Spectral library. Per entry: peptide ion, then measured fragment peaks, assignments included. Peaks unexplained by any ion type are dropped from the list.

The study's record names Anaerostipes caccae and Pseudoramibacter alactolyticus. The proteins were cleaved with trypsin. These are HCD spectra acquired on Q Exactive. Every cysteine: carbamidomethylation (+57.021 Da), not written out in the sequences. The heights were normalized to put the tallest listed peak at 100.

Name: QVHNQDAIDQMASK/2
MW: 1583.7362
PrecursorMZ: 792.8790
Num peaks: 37
110.072 29 immonium H
129.102 21 y1-H2O
147.112 17 y1
200.139 14 a2
210.124 10 b2-H2O
234.145 41 y2
244.092 9 internal QD
305.182 33 y3
347.182 18 b3-H2O
348.166 21 b3-NH3
365.191 26 b3
436.224 14 y4
462.211 10 b4-NH3
547.260 16 y5-NH3
564.280 24 y5
566.260 12 b10-H2O^2
575.273 12 b10^2
590.271 12 b5-NH3
670.804 11 y12-NH3^2
679.311 100 y6
705.306 10 b6-NH3
775.357 16 b7-H2O
776.336 25 b7-NH3
783.872 53 p-H2O^2
784.366 89 p-NH3^2
863.435 18 y8
889.423 19 b8-NH3
906.446 12 b8
978.460 16 y9
1003.458 18 b9-H2O
1004.442 12 b9-NH3
1021.479 11 b9
1089.505 10 y10-NH3
1106.521 13 y10
1132.506 20 b10-NH3
1220.556 42 y11
1357.614 18 y12
Confidence: almost certain

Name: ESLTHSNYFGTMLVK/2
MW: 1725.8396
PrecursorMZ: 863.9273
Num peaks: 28
120.080 21 immonium F
129.102 49 y1-H2O
130.086 38 y1-NH3
136.076 25 immonium Y
147.112 65 y1
197.128 26 internal LT-H2O
201.123 24 internal SL
215.139 31 internal LT
246.180 71 y2
312.156 26 b3-H2O
359.264 35 y3
413.199 29 b4-H2O
550.263 22 b5-H2O
568.279 31 b5
610.279 19 b11-H2O^2
637.292 27 b6-H2O
648.370 21 y6
795.442 31 y7
855.426 27 p-NH3^2
914.404 36 b8-H2O
932.413 23 b8
1072.543 28 y9
1079.495 31 b9
1159.583 100 y10
1219.543 56 b11-H2O
1237.555 28 b11
1296.618 45 y11
1368.603 29 b12
Confidence: almost certain